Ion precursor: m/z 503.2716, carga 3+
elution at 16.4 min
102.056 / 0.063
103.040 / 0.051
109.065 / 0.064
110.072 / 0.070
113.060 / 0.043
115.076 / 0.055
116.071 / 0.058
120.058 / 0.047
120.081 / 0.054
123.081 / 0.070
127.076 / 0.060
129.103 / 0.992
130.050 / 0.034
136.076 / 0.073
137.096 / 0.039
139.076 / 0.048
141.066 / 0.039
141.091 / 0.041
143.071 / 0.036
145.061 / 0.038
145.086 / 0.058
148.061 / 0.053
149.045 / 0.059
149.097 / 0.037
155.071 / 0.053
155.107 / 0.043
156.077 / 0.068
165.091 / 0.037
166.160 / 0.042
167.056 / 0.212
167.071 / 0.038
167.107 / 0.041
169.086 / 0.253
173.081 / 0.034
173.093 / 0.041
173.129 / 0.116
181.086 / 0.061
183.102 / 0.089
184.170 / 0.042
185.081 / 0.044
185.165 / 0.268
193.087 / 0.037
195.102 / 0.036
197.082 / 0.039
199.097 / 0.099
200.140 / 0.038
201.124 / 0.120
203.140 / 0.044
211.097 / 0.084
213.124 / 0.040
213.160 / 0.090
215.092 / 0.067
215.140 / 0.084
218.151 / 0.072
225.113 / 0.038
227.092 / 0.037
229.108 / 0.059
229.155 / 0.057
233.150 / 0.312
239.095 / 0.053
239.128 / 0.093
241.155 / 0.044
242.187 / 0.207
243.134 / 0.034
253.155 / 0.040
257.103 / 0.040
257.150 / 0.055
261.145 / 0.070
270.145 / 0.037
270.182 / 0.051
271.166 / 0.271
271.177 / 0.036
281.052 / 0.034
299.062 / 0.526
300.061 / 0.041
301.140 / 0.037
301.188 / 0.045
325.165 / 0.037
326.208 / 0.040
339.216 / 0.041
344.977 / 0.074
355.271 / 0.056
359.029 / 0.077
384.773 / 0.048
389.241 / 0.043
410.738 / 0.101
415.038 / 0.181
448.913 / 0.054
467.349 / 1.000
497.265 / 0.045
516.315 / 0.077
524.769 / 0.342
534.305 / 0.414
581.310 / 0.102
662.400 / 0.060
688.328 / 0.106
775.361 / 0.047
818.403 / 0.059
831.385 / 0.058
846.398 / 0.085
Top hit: TRESVDSAKPRVY [probable, 90%]
Calculated mass: 1506.7791 Da
Precursor mass error: +9.2 ppm
Share of listed intensity explained: 11%
Bonds covered: 4 of 12
Protein: Vasopressin-neurophysin 2-copeptin (Avp, P35455)
Residues: 156-168
Protein's organism: Mus musculus
Precursor neutral mass: 1506.793 Da
Residues whose order the peaks leave open: T1-D6, P10-Y13
Assignments:
534.31  y4
662.40  y5
410.74  y7++
688.33  b6
775.36  b7
846.40  b8
229.11  b4-NH3++
818.40  a8
497.27  p-H2O+++
102.06  Imm-E
136.08  Imm-Y

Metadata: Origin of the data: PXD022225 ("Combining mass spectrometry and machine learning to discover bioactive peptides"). Species sampled: Mus musculus. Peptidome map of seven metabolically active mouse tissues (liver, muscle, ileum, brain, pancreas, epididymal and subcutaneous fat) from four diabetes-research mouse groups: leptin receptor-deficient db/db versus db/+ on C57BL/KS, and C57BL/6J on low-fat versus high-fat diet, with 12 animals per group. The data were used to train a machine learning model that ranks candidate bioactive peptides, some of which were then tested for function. Recorded for this sample: material: brain; strain: C57BL/KS; genotype: Lepr db/+; health: lean control; time: age 15 weeks. Measurement was carried out with no protease digestion. Precursors were fragmented using HCD.